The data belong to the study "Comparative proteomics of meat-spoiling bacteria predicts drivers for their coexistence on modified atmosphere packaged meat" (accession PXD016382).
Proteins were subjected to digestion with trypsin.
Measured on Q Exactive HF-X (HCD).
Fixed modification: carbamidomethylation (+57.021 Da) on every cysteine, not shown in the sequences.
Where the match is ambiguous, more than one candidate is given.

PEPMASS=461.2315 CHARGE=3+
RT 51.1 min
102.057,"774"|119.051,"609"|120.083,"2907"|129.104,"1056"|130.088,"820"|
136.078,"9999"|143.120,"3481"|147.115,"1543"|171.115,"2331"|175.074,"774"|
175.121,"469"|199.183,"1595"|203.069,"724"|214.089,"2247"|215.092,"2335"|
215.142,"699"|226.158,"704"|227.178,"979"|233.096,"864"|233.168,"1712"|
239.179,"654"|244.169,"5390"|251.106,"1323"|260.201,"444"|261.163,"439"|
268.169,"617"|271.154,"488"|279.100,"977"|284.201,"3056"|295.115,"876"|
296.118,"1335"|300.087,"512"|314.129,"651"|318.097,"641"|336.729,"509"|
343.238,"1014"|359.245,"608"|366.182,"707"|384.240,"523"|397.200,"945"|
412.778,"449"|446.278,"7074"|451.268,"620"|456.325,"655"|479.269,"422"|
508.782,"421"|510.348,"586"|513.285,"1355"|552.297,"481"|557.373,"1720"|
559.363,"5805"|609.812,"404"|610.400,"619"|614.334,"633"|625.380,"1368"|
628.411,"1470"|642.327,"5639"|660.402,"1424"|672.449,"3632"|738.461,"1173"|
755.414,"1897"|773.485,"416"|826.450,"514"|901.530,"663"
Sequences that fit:
- YDSDYIDHLLK, firm, 99%
Mods: none; Molecular formula: C63H92N14O21; Theoretical neutral mass: 1380.6561 Da; Precursor mass error: +11.9 ppm; Matched intensity: 22%; Bond coverage: 9 of 10; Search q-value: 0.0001; Taxon: Carnobacterium maltaromaticum; Order not shown by the fragments: H8-L9
Fragment matches:
129.104 → y1-H2O
130.088 → y1-NH3
136.078 → immonium Y
147.115 → y1
251.106 → a2
260.201 → y2
279.100 → b2
451.268 → y7^2
508.782 → y8^2
510.348 → y4
552.297 → y9^2
609.812 → y10^2
625.380 → y5
738.461 → y6
901.530 → y7